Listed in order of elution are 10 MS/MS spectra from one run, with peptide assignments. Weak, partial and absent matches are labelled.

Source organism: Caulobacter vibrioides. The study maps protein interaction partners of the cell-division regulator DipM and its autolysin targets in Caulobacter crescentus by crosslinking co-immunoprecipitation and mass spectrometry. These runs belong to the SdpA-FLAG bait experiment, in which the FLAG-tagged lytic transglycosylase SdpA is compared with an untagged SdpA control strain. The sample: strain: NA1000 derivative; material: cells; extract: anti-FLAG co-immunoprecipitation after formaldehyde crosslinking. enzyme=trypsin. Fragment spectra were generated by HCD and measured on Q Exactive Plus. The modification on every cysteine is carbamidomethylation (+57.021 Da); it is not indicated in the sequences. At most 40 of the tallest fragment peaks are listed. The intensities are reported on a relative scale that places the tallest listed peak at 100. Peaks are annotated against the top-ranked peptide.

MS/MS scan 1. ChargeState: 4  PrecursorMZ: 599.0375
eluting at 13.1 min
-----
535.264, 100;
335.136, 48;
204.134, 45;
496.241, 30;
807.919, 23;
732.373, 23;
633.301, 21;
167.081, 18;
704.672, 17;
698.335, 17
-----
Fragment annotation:
* 204.134 = y2
* 496.241 = y4
* 633.301 = y5
* 732.373 = y6
Sequence: EGPNGGMHPNKADEVKVHYEGK [low]
Measured neutral mass: 2392.121 Da

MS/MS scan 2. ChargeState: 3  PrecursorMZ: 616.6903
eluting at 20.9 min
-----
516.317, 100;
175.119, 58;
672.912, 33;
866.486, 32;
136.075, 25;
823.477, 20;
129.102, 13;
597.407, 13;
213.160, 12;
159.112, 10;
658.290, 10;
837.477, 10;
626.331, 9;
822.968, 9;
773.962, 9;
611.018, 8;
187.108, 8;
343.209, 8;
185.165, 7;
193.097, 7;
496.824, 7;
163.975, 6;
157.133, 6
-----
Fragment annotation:
* 175.119 = y1
* 597.407 = y5
* 496.824 = y9++
* 773.962 = y15++
* 516.317 = y15+++
* 187.108 = b2
* 626.331 = b13++
* 837.477 = b17++
* 672.912 = y13-NH3++
* 822.968 = y16-NH3++
* 866.486 = y17-NH3++
* 159.112 = a2
* 611.018 = precursor-NH3+++
* 185.165 = int LV-CO
* 213.160 = int LV
Sequence: VSDGQGGVRPAARPILVR [high]
Modifications: none
Protein match: Beta-lactamase family protein (CCNA_03743, A0A0H3CD04)
Location: 187-204
Measured neutral mass: 1847.049 Da
Order not fixed by the main ion series: V1-S2, G4-R9, P10-R13, P14-V17

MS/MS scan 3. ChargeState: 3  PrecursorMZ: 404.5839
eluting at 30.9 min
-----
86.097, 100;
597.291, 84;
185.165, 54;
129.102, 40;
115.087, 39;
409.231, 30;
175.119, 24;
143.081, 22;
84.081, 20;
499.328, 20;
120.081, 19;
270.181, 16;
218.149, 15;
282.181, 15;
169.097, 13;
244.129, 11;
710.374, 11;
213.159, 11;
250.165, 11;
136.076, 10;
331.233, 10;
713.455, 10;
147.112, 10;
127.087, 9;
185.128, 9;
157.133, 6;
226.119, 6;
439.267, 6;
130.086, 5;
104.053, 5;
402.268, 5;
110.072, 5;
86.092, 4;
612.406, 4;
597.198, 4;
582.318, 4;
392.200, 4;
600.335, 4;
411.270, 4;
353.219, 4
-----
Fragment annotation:
* 147.112 = y1
* 218.149 = y2
* 331.233 = y3
* 402.268 = y4
* 250.165 = y5++
* 612.406 = y6
* 713.455 = y7
* 143.081 = b2
* 600.335 = b6
* 129.102 = y1-H2O
* 130.086 = y1-NH3
* 582.318 = b6-H2O
* 115.087 = a2
* 282.181 = int LPA
* 353.219 = int PALA
* 84.081 = K-NH3 immonium
* 86.097 = L/I immonium
Sequence: AALDKTLPALAK [very high]
Modifications: none
Protein match: Uncharacterized protein (CCNA_01464, A0A0H3C7E2)
Location: 52-63
Measured neutral mass: 1210.730 Da
Order not fixed by the main ion series: L3-K5

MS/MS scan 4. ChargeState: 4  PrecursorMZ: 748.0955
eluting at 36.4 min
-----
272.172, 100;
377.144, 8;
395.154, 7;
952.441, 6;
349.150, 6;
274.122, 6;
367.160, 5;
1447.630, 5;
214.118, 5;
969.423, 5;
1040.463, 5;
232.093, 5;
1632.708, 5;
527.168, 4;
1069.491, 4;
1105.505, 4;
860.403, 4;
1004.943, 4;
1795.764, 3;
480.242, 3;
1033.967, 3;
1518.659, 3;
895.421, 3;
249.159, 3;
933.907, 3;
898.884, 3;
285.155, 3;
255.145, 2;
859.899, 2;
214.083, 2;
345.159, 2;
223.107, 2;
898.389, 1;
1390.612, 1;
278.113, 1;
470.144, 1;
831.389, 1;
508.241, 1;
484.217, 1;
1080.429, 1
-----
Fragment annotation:
* 272.172 = y2
* 480.242 = y9++
* 1069.491 = y19++
* 255.145 = y2-NH3
Sequence: [Gln->pyro-Glu]-QDVAMPVGAPMCDYQALISAPGVTM[Oxidation]DPR [low] / [Gln->pyro-Glu]-QDVAMPVGAPM[Oxidation]CDYQALISAPGVTMDPR [very low]
Positional isomers that this scan does not fully resolve.
Measured neutral mass: 2988.353 Da

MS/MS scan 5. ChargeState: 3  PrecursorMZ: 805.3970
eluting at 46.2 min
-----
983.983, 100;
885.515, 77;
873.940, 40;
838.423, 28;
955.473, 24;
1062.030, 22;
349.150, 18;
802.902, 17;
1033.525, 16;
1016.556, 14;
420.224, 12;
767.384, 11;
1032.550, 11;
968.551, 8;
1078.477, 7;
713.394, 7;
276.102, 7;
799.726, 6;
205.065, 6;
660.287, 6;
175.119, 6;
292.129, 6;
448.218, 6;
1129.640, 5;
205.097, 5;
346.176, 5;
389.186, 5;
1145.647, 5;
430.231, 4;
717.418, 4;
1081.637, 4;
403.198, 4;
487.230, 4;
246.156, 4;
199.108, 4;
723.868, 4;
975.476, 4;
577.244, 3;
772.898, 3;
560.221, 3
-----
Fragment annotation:
* 175.119 = y1
* 1078.477 = y10
* 723.868 = y13++
* 767.384 = y14++
* 802.902 = y15++
* 838.423 = y16++
* 873.940 = y17++
* 955.473 = y18++
* 983.983 = y19++
* 1033.525 = y20++
* 1062.030 = y21++
* 292.129 = b3
* 349.150 = b4
* 448.218 = b5
* 975.476 = y19-NH3++
* 487.230 = b6-H2O
* 420.224 = a5
* 799.726 = precursor-NH3+++
* 199.108 = int PT
* 205.097 = int GF
Sequence: SGFGVGYAAASLVRPTGQMAASCR [high]
Modifications: only the fixed ones
Protein match: 17 kDa surface antigen (CCNA_00359, A0A0H3C5P3)
Location: 209-232
Measured neutral mass: 2413.169 Da
Order not fixed by the main ion series: S1-F3, L12-R14, P15-C23

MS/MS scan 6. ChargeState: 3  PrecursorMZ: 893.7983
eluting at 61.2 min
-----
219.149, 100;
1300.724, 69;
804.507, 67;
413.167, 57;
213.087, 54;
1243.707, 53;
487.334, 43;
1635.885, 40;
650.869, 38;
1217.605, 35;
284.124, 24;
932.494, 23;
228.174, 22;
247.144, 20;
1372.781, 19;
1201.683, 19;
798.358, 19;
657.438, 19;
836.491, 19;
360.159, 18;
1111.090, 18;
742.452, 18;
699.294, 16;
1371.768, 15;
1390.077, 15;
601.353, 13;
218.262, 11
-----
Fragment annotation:
* 487.334 = y4
* 657.438 = y6
* 804.507 = y7
* 1243.707 = y11
* 1300.724 = y12
* 650.869 = y12++
* 1371.768 = y13
* 1635.885 = y15
* 1111.090 = y22++
* 247.144 = b2
* 219.149 = a2
* 213.087 = int PD
* 284.124 = int PDA
* 413.167 = int PDAE
* 1372.781 = y13 isotope
Sequence: VFPDAESAAGVYTAGPNDIFAVAIRK [high]
Modifications: none
Protein match: MA superfamily peptidase (CCNA_01121, A0A0H3C5N3)
Location: 98-123
Measured neutral mass: 2678.373 Da
Order not fixed by the main ion series: V1-F2, P3-D4, A5-V11, Y12-T13, P16-I19, A21-V22, A23-K26

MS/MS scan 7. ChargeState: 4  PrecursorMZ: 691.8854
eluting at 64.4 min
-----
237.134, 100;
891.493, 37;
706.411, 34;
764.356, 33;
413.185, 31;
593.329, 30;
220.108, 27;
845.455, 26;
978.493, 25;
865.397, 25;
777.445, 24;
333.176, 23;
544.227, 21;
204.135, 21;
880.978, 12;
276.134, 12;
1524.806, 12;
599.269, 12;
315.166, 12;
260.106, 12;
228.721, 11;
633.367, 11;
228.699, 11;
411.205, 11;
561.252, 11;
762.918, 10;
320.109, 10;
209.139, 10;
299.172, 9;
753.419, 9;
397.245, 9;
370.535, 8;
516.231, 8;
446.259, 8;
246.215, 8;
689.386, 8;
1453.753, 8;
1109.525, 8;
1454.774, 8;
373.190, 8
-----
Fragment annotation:
* 204.135 = y2
* 333.176 = y3
* 446.259 = y4
* 593.329 = y5
* 706.411 = y6
* 777.445 = y7
* 891.493 = y8
* 237.134 = b2
* 633.367 = b6
* 845.455 = b17++
* 880.978 = b18++
* 315.166 = y3-H2O
* 689.386 = y6-NH3
* 209.139 = a2
* 299.172 = int ALN
* 397.245 = int PSLV
Sequence: VHPSLVPLDHPLAQAGGALNALFIEGK [high]
Modifications: none
Protein match: Homoserine dehydrogenase (CCNA_01447, A0A0H3C7Y3)
Location: 264-290
Measured neutral mass: 2763.512 Da
Order not fixed by the main ion series: V1-H2, P3-V6, P7-G17, G26-K27
Probably mixed in: FGAMLTPDDYVR [z=2] - b3 276.134, y6 764.356, y8 978.493, y9 1109.525

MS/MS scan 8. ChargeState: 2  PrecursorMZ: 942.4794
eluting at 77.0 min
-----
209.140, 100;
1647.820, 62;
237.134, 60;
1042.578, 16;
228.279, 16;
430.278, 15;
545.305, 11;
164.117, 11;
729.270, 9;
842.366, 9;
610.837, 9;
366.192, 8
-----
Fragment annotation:
* 430.278 = y4
* 545.305 = y5
* 1042.578 = y10
* 1647.820 = y15
* 237.134 = b2
* 842.366 = b7
* 366.192 = b3-H2O
* 209.140 = a2
Sequence: HVFDDDIVALVDDALAR [high]
Modifications: none
Protein match: 2-isopropylmalate synthase (leuA, B8H607)
Location: 379-395
Measured neutral mass: 1882.944 Da
Order not fixed by the main ion series: H1-V2, F3-I7, V8-D12, A14-R17

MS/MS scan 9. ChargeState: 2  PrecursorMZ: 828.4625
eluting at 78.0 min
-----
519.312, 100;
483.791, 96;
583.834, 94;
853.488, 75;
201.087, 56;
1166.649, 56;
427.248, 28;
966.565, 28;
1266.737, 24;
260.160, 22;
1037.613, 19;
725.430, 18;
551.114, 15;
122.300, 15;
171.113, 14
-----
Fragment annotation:
* 260.160 = y3
* 725.430 = b8
* 853.488 = b9
* 427.248 = b9++
* 966.565 = b10
* 483.791 = b10++
* 1037.613 = b11
* 519.312 = b11++
* 1166.649 = b12
* 583.834 = b12++
* 171.113 = int AV
* 201.087 = int AE
Sequence: KGAALNAVQIAEVMLGA [high]
Modifications: none
Protein match: Aspartate-semialdehyde dehydrogenase (asd, A0A0H3CDS9)
Location: 332-348
Measured neutral mass: 1654.910 Da
Order not fixed by the main ion series: K1-V8, V13-M14, L15-A17

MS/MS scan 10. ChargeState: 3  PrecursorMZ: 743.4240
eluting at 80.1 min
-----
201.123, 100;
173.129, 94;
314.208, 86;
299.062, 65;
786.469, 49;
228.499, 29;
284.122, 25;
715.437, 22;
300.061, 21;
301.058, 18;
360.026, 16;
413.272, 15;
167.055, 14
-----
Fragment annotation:
* 715.437 = y7
* 786.469 = y8
* 201.123 = b2
* 314.208 = b3
* 413.272 = b4
* 173.129 = a2
* 284.122 = int PAD
Sequence: TVIVPADFAGLTGTVAGVGELIK [low]
Measured neutral mass: 2227.250 Da